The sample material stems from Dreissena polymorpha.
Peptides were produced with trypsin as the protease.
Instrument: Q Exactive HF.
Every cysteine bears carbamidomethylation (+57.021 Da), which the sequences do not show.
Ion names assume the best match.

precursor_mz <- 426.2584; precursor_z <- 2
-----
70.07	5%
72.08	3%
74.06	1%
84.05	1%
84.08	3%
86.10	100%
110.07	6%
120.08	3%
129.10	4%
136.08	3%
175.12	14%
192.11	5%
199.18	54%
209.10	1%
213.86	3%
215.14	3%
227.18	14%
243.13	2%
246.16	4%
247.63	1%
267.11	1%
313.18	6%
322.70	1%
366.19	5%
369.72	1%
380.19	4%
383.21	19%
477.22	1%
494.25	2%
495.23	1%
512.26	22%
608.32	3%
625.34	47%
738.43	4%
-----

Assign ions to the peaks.
- y1 +R, 175.12
- y2 +A, 246.16
- y3 +H, 383.21
- y4 +E, 512.26
- y5 +I, 625.34
- y5^2, 313.18
- y6 +I, 738.43
- y6^2, 369.72
- b2 +LI, 227.18
- y3-NH3, 366.19
- y4-H2O, 494.25
- y4-NH3, 495.23
- y4-H2O^2, 247.63
- y5-NH3, 608.32
- a2, 199.18
- int. HA, 209.10
- int. IE-CO, 215.14
- int. IE, 243.13
- int. EH, 267.11
- int. IEH, 380.19
- Imm-E-H2O, 84.05
- Imm-L/I, 86.10
- Imm-H, 110.07

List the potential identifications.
{"LIIEHAR": 0.99}

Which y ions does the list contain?
y1, y2, y3, y4, y5 and y6.